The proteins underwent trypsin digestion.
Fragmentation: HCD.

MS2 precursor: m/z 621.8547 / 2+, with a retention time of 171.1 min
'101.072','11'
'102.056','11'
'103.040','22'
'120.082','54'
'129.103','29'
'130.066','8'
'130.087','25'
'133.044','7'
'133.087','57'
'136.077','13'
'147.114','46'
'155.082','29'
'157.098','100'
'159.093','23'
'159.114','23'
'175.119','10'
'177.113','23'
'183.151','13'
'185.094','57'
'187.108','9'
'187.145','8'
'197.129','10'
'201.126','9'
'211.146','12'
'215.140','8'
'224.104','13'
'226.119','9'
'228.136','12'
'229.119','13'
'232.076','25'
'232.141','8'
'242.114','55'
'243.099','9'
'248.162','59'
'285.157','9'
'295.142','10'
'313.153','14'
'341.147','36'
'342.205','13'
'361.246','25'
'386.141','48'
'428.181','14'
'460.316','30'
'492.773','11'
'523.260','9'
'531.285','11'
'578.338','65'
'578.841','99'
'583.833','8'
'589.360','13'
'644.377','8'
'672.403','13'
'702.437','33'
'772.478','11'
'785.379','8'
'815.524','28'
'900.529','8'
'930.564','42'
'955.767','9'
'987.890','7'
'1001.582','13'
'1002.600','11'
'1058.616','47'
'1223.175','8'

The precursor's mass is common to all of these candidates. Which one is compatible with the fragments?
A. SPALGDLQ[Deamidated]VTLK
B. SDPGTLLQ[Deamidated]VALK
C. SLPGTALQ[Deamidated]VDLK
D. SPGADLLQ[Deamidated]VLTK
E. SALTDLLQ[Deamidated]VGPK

Option D. Matches (b and y ions) = 8 for A, 2 for B, 3 for C, 14 for D and 2 for E.

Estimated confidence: secure, 99%
Ion assignments:
ion	m/z
y(1)-18	129.103
y(1)-17	130.087
y(1)	147.114
int. PG	155.082
a(2)	157.098
b(2)	185.094
int. LT-28	187.145
int. LT-18	197.129
int. DL-28	201.126
int. LT	215.140
b(3)-18	224.104
int. PGA	226.119
int. DL	229.119
b(3)	242.114
y(2)	248.162
a(4)	285.157
b(4)-18	295.142
b(4)	313.153
int. PGAD	341.147
int. DLL	342.205
y(3)	361.246
b(5)	428.181
y(4)	460.316
y(11)^2+	578.338
y(5)	589.360
y(6)	702.437
y(7)	815.524
y(8)	930.564
y(10)	1058.616